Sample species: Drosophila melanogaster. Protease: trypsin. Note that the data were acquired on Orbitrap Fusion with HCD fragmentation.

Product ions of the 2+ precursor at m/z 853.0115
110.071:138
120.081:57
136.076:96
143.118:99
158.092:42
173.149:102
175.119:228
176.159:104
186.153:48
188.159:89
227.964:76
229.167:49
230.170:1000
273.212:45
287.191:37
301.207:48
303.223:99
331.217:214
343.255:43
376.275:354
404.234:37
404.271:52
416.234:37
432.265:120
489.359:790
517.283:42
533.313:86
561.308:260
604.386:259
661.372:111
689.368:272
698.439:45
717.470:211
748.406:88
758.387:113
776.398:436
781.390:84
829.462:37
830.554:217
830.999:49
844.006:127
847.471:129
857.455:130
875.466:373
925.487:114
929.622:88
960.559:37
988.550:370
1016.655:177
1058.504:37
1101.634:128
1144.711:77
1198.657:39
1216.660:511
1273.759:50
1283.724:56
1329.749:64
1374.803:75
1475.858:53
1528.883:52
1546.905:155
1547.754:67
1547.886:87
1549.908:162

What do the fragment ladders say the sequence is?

Neutral mass 1704.008 Da (precursor m/z 853.0115, 2+).

The y ions, taken from the C-terminus, build up from water plus a proton (19.018):
y1 376.275: +357.257 = K(+229.16)
y2 489.359: +113.084 = L/I
y3 604.386: +115.027 = D
y4 717.470: +113.084 = L/I
y5 830.554: +113.084 = L/I
y6 929.622: +99.068 = V
y7 1016.655: +87.033 = S
y8 1144.711: +128.056 = Q
y9 1273.759: +129.048 = E
y10 1374.803: +101.044 = T
From: last y ion; to: whole peptide (MH+); difference: 330.21 = T with the terminal +229.16

Take a proton (1.007) as the start and read the b series from the N-terminus:
b1 331.217: +330.210 = T with the terminal +229.16
b2 432.265: +101.048 = T
b3 561.308: +129.043 = E
b4 689.368: +128.060 = Q
b5 776.398: +87.030 = S
b6 875.466: +99.068 = V
b7 988.550: +113.084 = L/I
b8 1101.634: +113.084 = L/I
b9 1216.660: +115.026 = D
b10 1329.749: +113.089 = L/I
What is left from the last b ion to MH+ less water: 357.26 = K(+229.16)

The spectrum is assigned to [TMT6plex]-TTEQSVLLDLK[TMT6plex], calculated mass 1704.007 Da. The masses do not tell L from I, so that choice is not read from the ladders.

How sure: almost certain
Matched peaks: 376.275 is y_1 | 489.359 is y_2 | 604.386 is y_3 | 717.470 is y_4 | 830.554 is y_5 | 929.622 is y_6 | 1016.655 is y_7 | 1144.711 is y_8 | 1273.759 is y_9 | 1374.803 is y_10 | 331.217 is b_1 | 432.265 is b_2 | 561.308 is b_3 | 689.368 is b_4 | 776.398 is b_5 | 875.466 is b_6 | 988.550 is b_7 | 1101.634 is b_8 | 1216.660 is b_9 | 1329.749 is b_10 | 758.387 is b_5-H2O | 857.455 is b_6-H2O | 1198.657 is b_9-H2O | 303.223 is a_1 | 404.271 is a_2 | 533.313 is a_3 | 661.372 is a_4 | 748.406 is a_5 | 847.471 is a_6 | 960.559 is a_7 | 844.006 is p-H2O^2+ | 230.170 is intact tag